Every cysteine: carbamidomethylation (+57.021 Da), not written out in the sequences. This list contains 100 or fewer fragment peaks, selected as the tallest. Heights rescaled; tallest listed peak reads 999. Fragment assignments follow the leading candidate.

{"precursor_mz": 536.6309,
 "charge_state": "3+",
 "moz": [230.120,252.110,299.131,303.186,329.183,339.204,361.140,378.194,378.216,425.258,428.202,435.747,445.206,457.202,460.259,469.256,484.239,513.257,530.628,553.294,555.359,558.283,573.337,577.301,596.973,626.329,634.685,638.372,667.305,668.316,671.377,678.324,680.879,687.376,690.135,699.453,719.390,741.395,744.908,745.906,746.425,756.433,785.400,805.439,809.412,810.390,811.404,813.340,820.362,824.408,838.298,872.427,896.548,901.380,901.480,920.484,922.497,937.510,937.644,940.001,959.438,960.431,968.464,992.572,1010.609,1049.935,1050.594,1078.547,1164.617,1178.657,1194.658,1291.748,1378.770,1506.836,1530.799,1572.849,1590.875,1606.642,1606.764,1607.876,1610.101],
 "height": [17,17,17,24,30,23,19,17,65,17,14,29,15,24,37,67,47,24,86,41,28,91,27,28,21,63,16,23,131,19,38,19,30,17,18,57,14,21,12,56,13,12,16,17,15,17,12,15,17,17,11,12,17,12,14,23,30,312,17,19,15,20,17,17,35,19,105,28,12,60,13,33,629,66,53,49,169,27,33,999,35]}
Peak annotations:
626.329 → y5
937.510 → y7 +PK[hydroxyisobutyryl]
469.256 → y7++
1050.594 → y8 +L
1178.657 → y9 +Q
1291.748 → y10 +L
1378.770 → y11 +S
1506.836 → y12 +Q
558.283 → b5
671.377 → b6 +L
920.484 → y7-NH3
460.259 → y7-H2O++
680.879 → y11-H2O++
744.908 → y12-H2O++
299.131 → b3-H2O
530.628 → precursor-H2O+++
1607.876 → precursor
329.183 → internal QSL
339.204 → internal QLP
Ranked matches:
1) TQSLQLPK[hydroxyisobutyryl]DLHNK (0.85)
2) anything else (0.15)
Modified residues: hydroxyisobutyrylation on K8 | Formula: C70H118N20O23 | Precursor error: +1.9 ppm | Backbone bonds with an ion: 7 of 12 | From protein: Threonine synthase-like 2 (Thnsl2, Q80W22) | Protein positions: 347-359 | Precursor neutral mass: 1606.871 Da

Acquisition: Species of origin: Mus musculus. The study asks whether protein lactylation drives the transition from acute kidney injury to chronic kidney disease in mice. Severe and moderate ischemic AKI models (35 or 25 min bilateral renal ischemia) were compared, and the lactylome of kidney tissue was profiled over time after injury. Sample conditions: material: kidney. Proteins were cut into peptides with trypsin. The spectra were recorded on timsTOF Pro. Where isotope peaks gave a fragment's charge, it was converted to its singly charged m/z.